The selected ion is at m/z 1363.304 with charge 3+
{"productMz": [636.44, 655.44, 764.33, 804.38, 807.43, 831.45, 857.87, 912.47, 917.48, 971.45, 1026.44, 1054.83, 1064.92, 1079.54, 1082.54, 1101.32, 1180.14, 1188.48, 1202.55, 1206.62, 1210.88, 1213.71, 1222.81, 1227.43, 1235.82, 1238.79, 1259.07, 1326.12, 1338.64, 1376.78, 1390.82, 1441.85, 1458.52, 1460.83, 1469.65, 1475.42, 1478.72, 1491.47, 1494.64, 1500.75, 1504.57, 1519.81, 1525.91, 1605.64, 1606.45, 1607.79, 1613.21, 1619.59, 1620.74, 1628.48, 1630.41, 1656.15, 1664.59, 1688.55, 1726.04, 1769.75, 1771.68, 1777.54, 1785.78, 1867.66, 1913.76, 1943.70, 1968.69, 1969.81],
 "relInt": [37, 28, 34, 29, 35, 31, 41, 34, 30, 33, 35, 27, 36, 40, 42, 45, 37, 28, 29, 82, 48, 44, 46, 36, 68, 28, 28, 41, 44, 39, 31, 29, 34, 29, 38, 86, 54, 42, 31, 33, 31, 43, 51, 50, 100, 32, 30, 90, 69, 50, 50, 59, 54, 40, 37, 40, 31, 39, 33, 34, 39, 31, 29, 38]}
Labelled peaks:
| m/z | ion |
|---|---|
| 807.43 | y7 |
| 1082.54 | y9 |
| 1213.71 | y10 |
| 1475.42 | y12 |
| 1606.45 | y13 |
| 1769.75 | y14 |
| 1441.85 | y24 2+ |
| 1491.47 | y25 2+ |
| 1605.64 | y27 2+ |
| 1206.62 | b11 |
| 1390.82 | b13 |
| 1504.57 | b14 |
| 1619.59 | b15 |
| 917.48 | y8-H2O |
| 1188.48 | b11-H2O |
| 1620.74 | b15 M+1 |
Proposed sequence: AAFSC[+57.0215]DKVDIVAINDPFIDLNYMVYMFQYDSTHGK
Confidence in the match: strong
PTMs: carbamidomethylation on C5
Formula: C185H271N43O56S3
Calculated mass: 4086.8842 Da
Cleavages seen: 12 of 34
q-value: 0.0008
Observed mass: 4086.890 Da

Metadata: Species: Rattus norvegicus. Conditions of this sample: strain: Brown Norway; material: retina. Digested with trypsin. Data acquired on LTQ Orbitrap Velos. Fragment m/z values are accurate only to about 0.5.